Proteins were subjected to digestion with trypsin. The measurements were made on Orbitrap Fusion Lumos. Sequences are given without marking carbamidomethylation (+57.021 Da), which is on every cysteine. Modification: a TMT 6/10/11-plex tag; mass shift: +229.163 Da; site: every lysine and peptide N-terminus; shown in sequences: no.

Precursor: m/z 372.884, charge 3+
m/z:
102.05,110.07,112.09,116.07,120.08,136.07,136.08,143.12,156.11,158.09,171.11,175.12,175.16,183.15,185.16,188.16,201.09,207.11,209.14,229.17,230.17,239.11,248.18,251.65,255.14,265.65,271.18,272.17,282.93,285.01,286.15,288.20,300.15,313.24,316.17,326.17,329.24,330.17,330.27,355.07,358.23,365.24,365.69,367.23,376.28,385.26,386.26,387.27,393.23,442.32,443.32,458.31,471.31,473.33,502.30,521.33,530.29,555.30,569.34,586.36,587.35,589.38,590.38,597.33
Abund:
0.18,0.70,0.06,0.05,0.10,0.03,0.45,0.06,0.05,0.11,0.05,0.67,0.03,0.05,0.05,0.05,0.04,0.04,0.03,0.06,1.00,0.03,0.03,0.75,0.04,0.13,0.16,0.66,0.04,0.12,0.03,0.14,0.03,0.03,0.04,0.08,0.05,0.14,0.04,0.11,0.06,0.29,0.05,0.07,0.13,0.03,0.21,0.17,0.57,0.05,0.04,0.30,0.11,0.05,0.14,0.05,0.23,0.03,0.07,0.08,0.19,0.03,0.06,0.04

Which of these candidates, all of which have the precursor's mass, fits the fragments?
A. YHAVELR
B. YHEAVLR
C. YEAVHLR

Choose B, YHEAVLR. Matched b and y ions: 6 for A, 10 for B and 3 for C.

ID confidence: 0.99
Matched peaks:
102.05,immonium E
110.07,immonium H
112.09,immonium R-NH3
136.08,immonium Y
143.12,internal-AV-CO
158.09,y1-NH3
171.11,internal-AV
175.12,y1
201.09,internal-EA
230.17,whole tag
265.65,b2^2+
271.18,y2-NH3
288.20,y2
300.15,internal-EAV
330.17,b3^2+
365.24,a1
365.69,b4^2+
387.27,y3
393.23,b1
458.31,y4
502.30,a2
530.29,b2
569.34,y5-H2O
587.35,y5